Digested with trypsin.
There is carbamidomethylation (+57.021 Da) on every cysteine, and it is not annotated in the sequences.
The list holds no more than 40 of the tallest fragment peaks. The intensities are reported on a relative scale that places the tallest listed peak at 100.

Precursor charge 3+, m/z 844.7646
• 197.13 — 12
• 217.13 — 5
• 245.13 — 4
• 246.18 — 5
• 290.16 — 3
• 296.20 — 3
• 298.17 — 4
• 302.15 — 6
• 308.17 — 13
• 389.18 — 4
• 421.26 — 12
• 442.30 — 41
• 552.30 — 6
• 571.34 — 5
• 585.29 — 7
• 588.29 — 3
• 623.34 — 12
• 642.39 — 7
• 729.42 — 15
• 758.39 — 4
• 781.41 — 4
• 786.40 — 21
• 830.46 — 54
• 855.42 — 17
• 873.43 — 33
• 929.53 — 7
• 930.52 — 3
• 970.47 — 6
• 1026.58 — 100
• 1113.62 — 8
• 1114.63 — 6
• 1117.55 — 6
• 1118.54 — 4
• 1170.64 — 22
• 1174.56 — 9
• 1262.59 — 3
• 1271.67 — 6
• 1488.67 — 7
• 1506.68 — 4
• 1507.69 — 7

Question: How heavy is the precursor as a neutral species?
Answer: 2531.272 Da = 3 × (m/z − 1.00728).

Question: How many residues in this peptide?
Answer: A total of 25 residues.

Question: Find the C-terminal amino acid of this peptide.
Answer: Lysine (K)

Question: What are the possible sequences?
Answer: GIHIMAYSPFGSTGSPVTSAEPVVK
Posterior probability: 99%

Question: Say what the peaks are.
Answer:
int. PV	197.13
int. PF-CO	217.13
int. PF	245.13
y2	246.18
b3-H2O	290.16
int. PVV	296.20
int. PVT	298.17
int. PFG	302.15
b3	308.17
b4	421.26
y4	442.30
b5	552.30
y5	571.34
int. PVTSAE	585.29
b6	623.34
y6	642.39
y7	729.42
b7	786.40
y8	830.46
b8-H2O	855.42
b8	873.43
y9	929.53
b9	970.47
y10	1026.58
y11	1113.62
b10	1117.55
y12	1170.64
y13	1271.67

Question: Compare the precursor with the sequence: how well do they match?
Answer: A theoretical m/z of 844.7649 puts the error at -0.4 ppm.